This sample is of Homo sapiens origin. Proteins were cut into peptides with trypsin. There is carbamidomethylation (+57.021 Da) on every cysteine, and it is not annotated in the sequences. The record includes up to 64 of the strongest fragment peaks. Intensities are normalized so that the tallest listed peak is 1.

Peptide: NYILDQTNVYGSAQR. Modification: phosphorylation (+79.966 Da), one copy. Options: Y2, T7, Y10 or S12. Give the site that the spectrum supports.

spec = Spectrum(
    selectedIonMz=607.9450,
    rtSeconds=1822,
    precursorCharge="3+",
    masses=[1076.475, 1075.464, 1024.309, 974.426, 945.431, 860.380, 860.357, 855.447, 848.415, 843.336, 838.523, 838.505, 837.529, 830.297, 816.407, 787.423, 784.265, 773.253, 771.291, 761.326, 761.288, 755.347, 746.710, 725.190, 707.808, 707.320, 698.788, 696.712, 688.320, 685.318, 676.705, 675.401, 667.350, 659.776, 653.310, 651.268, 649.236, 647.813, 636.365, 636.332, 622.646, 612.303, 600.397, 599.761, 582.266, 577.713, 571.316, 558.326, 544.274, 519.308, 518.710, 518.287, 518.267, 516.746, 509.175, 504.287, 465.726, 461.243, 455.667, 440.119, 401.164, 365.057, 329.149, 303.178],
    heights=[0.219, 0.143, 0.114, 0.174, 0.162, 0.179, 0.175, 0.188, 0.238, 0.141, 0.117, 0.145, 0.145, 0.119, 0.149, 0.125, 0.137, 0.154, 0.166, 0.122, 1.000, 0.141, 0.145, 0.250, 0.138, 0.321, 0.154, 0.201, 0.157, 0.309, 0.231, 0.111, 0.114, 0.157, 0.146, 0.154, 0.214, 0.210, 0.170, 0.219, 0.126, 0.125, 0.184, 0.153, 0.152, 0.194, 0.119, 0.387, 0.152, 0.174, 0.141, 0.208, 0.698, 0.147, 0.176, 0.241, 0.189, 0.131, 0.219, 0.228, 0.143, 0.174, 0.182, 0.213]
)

The modification sits at Y10, so the peptide is NYILDQTNVY[Phospho]GSAQR. y4 at 461.243 and y5 at 518.267: consistent with Y10, not with S12. Localization to Y10 is in line with y6 at 761.288, b7 at 848.415 and y7 at 860.357; localization to T7 is not. Checked against b4 at 504.287, y6 at 761.288 and b7 at 848.415: Y10 fits, no fit for Y2.

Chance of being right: 99%
Annotation:
303.178  y2
461.243  y4
504.287  b4
518.267  y5
651.268  y11-NH3^2
659.776  y11^2
707.320  y12-H2O^2
707.808  y12-NH3^2
761.288  y6
843.336  y7-NH3
848.415  b7
860.357  y7
945.431  b8-NH3
974.426  y8
1075.464  y9